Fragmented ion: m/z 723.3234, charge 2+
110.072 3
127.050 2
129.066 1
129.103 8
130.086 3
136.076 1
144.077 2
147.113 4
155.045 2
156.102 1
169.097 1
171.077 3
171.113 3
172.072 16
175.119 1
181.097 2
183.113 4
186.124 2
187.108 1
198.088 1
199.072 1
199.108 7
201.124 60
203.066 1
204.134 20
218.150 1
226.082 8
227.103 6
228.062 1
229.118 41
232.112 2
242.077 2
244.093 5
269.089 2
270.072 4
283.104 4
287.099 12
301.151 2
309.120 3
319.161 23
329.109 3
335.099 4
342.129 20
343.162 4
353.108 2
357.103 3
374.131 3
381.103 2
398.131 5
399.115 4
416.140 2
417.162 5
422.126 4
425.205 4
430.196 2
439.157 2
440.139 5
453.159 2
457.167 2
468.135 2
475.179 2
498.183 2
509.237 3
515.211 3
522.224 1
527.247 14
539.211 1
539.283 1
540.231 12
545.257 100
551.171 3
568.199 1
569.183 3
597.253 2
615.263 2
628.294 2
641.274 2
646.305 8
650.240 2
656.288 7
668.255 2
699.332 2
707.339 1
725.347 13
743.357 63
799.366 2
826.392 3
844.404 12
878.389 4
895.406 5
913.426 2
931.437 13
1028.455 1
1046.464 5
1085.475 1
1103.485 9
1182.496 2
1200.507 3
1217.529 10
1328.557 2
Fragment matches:
  129.103 y1-H2O
  130.086 y1-NH3
  144.077 NG-CO internal
  147.113 y1
  171.113 TP-CO internal
  172.072 NG internal
  181.097 TP-H2O internal
  186.124 y2-H2O
  187.108 y2-NH3
  199.108 TP internal
  201.124 a2
  203.066 DS internal
  204.134 y2
  226.082 EN-H2O internal
  227.103 PE internal
  229.118 b2
  244.093 EN internal
  287.099 NGD internal
  301.151 y3-H2O
  319.161 y3
  342.129 PED internal
  343.162 b3
  374.131 NGDS internal
  416.140 ENGD internal
  425.205 PTPE internal
  430.196 y4-H2O
  498.183 b5-NH3
  515.211 b5
  527.247 y5-H2O
  540.231 PTPED internal
  545.257 y5
  597.253 PTPEDG internal
  628.294 y6-H2O
  646.305 y6
  725.347 y7-H2O
  743.357 y7
  826.392 y8-H2O
  844.404 y8
  913.426 y9-H2O
  931.437 y9
  1028.455 y10-H2O
  1046.464 y10
  1085.475 y11-H2O
  1103.485 y11
  1200.507 y12-NH3
  1217.529 y12
  1328.557 y13-H2O
Best hit: VENGDSTPTPEDGK
Match confidence: 0.99
PTMs: none
Elemental formula: C58H92N16O27
Mass error: +0.3 ppm
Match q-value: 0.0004
Precursor neutral mass: 1444.632 Da
Residues whose order the peaks leave open: V1-E2, P10-E11

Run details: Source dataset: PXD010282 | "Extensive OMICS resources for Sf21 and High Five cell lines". The study's record names Spodoptera frugiperda and Trichoplusia ni. Experimental condition: strain: Sf21; material: cells; extract: tryptic peptides, high pH reversed-phase prefractionated; method: MaxQuant Andromeda peak list, HCD FTMS. Protein cleavage by trypsin. These are deconvoluted peaks, so an ion of higher charge, the precursor included, can appear at its 1+ m/z.